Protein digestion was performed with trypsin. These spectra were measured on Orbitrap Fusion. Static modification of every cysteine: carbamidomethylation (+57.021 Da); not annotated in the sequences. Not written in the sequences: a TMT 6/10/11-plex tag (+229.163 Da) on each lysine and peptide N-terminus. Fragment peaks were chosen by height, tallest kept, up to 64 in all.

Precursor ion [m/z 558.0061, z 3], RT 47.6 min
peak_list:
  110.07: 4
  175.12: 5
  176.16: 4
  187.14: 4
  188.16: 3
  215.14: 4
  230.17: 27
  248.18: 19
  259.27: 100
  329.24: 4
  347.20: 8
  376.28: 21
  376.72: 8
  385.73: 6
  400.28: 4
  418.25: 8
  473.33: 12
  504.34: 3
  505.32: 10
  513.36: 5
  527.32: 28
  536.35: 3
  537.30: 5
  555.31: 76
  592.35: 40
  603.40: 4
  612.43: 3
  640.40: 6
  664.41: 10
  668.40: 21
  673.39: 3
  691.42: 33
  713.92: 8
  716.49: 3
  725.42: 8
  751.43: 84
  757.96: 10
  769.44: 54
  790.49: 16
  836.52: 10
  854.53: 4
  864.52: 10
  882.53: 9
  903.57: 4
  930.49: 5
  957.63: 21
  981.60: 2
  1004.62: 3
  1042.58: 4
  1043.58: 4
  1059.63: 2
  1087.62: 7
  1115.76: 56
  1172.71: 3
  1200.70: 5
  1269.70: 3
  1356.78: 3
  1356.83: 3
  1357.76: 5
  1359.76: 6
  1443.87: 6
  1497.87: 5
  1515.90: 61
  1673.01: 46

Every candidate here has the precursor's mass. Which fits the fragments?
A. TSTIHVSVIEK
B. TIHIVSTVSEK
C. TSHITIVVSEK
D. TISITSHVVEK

C. A count of matched b and y ions gives 5 for A, 5 for B, 13 for C and 2 for D.

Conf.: 99%
Fragment assignments: {"751.43": "b(5)-H2O", "555.31": "b(3)", "769.44": "b(5)", "592.35": "y(3)", "691.42": "y(4)", "527.32": "a(3)", "230.17": "cleaved tag", "668.40": "b(4)", "376.28": "y(1)", "790.49": "y(5)", "505.32": "y(2)", "864.52": "b(6)-H2O", "882.53": "b(6)", "418.25": "b(2)", "640.40": "a(4)", "537.30": "b(3)-H2O", "110.07": "H immonium", "215.14": "int IT", "854.53": "a(6)", "903.57": "y(6)", "187.14": "int IT-CO", "1004.62": "y(7)", "981.60": "b(7)"}